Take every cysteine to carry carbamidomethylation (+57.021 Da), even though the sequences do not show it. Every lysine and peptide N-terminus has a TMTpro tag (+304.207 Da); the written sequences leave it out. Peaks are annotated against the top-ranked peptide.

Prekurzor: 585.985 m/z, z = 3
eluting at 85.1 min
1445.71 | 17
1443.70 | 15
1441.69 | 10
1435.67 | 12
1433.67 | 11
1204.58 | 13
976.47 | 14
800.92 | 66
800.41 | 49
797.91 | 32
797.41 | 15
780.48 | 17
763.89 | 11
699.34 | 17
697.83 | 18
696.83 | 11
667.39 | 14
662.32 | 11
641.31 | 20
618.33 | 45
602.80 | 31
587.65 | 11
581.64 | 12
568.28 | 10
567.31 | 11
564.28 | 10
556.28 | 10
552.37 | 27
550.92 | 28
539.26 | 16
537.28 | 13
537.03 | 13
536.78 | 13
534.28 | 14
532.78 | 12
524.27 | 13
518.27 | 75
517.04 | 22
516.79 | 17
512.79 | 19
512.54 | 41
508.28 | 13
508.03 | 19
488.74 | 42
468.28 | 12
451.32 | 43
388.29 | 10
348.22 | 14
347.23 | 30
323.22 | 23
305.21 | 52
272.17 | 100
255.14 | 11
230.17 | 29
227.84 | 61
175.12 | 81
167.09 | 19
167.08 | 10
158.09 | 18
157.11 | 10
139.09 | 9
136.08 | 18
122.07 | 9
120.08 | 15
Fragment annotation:
intact tag 305.21
y1 451.32
b6^2 488.74
b2 534.28
y2 552.37
b8^2 602.80
y3 667.39
y4 780.48
b6 976.47
b8 1204.58
Possible sequences:
#1 NDRGNDLDTK (fairly confident)
PTMs: only the fixed ones; Formula: C60[13C]14H124N18[15N]4O26; Calculated mass: 1754.9408 Da; Matched intensity: 18%; Backbone bonds with an ion: 5 of 9; Taxon: Homo sapiens; Neutral mass: 1754.933 Da; Stretches of unproven order: N1-D2, R3-D6

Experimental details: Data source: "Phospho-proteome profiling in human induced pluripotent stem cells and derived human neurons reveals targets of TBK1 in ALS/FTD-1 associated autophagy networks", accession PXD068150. The origin of the sample is Homo sapiens. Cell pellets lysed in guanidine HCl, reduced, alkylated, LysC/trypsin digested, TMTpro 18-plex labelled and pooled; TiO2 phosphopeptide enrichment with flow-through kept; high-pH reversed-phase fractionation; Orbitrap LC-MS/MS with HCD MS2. The digestion used trypsin. Spectra were acquired by HCD fragmentation.